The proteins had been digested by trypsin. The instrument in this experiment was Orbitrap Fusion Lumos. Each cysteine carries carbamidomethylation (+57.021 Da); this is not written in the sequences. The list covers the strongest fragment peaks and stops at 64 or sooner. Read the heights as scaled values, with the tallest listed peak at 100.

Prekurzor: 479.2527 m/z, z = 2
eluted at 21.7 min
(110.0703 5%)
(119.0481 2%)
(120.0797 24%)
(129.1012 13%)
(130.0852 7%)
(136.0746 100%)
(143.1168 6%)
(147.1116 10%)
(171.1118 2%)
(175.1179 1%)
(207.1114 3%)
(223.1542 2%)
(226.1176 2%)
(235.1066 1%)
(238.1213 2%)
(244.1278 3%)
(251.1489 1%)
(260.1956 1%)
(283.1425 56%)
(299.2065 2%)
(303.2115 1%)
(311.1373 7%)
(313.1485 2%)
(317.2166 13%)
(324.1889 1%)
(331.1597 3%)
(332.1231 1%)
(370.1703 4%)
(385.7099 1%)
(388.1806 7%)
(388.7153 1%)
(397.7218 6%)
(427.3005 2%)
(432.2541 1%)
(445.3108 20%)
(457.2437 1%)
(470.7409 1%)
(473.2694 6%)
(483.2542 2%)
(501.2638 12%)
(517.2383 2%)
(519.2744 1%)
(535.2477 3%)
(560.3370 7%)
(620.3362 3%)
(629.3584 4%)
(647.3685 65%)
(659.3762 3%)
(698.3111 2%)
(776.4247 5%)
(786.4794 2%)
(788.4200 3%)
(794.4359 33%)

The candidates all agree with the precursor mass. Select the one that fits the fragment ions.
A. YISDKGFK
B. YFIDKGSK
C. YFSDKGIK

C, peptide YFSDKGIK. Count of matched b and y ions: 3 for A, 6 for B and 11 for C.

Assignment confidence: almost certain
Matched peaks: 120.0797 [immonium F] | 129.1012 [y1-18] | 130.0852 [y1-17] | 136.0746 [immonium Y] | 143.1168 [internal GI-28] | 147.1116 [y1] | 171.1118 [internal GI] | 207.1114 [internal FS-28] | 235.1066 [internal FS] | 244.1278 [internal DK] | 260.1956 [y2] | 283.1425 [a2] | 299.2065 [y3-18] | 311.1373 [b2] | 313.1485 [internal SDK-18] | 317.2166 [y3] | 324.1889 [y6^2] | 331.1597 [internal SDK] | 370.1703 [a3] | 388.1806 [internal SDKG] | 388.7153 [y7-18^2] | 397.7218 [y7^2] | 427.3005 [y4-18] | 445.3108 [y4] | 470.7409 [precursor-17^2] | 560.3370 [y5] | 629.3584 [y6-18] | 647.3685 [y6] | 698.3111 [b6] | 776.4247 [y7-18] | 794.4359 [y7]